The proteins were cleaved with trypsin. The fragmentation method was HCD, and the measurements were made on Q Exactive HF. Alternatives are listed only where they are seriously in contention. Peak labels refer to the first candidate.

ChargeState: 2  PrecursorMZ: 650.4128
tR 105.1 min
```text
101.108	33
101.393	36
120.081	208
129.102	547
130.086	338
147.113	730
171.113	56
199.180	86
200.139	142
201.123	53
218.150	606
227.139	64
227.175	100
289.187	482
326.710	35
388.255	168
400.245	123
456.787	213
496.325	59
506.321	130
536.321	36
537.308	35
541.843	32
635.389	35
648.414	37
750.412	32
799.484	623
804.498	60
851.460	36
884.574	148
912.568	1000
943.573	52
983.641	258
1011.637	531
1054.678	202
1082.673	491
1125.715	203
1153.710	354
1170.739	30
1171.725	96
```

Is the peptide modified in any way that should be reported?
Yes. Modification(s): acetylation on the N-terminus.

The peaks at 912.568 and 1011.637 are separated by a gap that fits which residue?
The interval measures 99.069 and matches valine (V), residue mass 99.068.

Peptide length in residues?
It has 12 residues.

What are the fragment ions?
ion	m/z
imm K	101.108
imm F	120.081
y1-H2O	129.102
y1-NH3	130.086
y1	147.113
internal VA	171.113
internal LL-CO	199.180
y2-H2O	200.139
y2-NH3	201.123
y2	218.150
b2	227.139
internal LL	227.175
y3	289.187
b6^2	326.710
y4	388.255
b7^2	400.245
b8^2	456.787
b4	496.325
b9^2	506.321
b5-NH3	536.321
b10^2	541.843
b6-NH3	635.389
y6	648.414
b7	799.484
y8	804.498
a8	884.574
b8	912.568
y9-NH3	943.573
a9	983.641
b9	1011.637
a10	1054.678
b10	1082.673
a11	1125.715
b11	1153.710

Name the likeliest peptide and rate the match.
(+42.01)-ALLRGVFIVAAK
Conf.: very high, 99%

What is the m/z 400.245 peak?
m/z 400.245 represents b7^2, namely the first 7 residues (ALLRGVF), charge 2+.

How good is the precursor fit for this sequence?
+2.8 ppm, based on a calculated m/z of 650.4110.

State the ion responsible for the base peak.
The ion b8 accounts for m/z 912.568: the first 8 residues (ALLRGVFI), charge 1+.

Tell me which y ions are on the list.
y1, y2, y3, y4, y6 and y8.